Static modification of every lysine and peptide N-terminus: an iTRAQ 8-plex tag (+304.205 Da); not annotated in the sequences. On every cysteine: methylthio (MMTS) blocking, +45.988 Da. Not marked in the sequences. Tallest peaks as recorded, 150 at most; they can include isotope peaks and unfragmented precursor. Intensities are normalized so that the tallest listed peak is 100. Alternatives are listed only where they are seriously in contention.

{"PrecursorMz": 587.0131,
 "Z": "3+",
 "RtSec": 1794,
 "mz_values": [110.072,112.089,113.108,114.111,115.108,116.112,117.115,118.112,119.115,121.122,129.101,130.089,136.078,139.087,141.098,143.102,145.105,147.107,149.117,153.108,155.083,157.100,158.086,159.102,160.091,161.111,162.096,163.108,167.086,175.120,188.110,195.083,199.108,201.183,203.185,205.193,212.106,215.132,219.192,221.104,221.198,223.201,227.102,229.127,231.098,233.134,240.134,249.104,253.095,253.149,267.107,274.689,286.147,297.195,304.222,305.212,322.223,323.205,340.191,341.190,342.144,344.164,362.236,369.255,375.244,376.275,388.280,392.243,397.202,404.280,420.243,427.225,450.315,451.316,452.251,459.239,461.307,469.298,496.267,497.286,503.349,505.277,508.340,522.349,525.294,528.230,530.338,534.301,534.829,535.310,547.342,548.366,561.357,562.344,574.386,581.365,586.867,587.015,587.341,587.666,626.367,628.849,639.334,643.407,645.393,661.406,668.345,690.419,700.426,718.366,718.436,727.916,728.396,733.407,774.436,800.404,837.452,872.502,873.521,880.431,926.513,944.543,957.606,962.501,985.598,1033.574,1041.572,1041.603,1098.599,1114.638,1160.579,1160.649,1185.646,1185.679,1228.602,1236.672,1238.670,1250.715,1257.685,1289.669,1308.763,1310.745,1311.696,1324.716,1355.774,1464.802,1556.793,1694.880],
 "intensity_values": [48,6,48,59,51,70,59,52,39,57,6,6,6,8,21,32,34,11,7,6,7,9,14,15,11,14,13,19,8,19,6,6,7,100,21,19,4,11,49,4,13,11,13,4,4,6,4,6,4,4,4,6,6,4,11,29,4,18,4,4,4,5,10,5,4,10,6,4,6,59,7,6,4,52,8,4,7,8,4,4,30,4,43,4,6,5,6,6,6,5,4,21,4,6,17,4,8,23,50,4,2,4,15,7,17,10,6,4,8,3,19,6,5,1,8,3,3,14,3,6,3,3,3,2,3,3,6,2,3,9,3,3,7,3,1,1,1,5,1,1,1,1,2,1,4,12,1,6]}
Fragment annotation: 451.316 y1 +K, 508.340 y2 +G, 645.393 y3 +H, 323.205 y3 2+, 774.436 y4 +E, 944.543 y6 +GL, 1041.603 y7 +P, 1098.599 y8 +G, 1185.646 y9 +S, 628.849 y10 2+ +A, 1355.774 y11 +V, 404.280 b1 +V, 503.349 b2 +V, 574.386 b3 +A, 661.406 b4 +S, 718.436 b5 +G, 872.502 b7 +PG, 985.598 b8 +L, 1114.638 b9 +E, 1238.670 y10-H2O, 643.407 b4-H2O, 700.426 b5-H2O, 957.606 a8, 587.015 precursor 3+, 110.072 H immonium, 305.212 cleaved tag, 113.108 reporter, 114.111 reporter, 115.108 reporter, 116.112 reporter, 117.115 reporter, 118.112 reporter, 119.115 reporter, 121.122 reporter
Best candidate: VVASGPGLEHGK (prob. 0.99)
PTMs: only the fixed ones
Molecular formula: C64[13C]14H131N21[15N]2O22
Monoisotopic mass: 1758.0249 Da
Matched intensity: 47%
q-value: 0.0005

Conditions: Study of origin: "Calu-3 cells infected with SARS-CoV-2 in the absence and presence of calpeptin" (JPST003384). The biological material was derived from Homo sapiens. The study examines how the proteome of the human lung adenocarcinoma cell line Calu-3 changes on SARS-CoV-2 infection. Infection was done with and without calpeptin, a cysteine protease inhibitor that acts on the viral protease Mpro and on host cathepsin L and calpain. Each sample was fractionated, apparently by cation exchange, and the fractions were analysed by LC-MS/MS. Conditions of this sample: strain: Calu-3; material: cells. Protease for the digest: trypsin. Acquisition was done on TripleTOF 5600.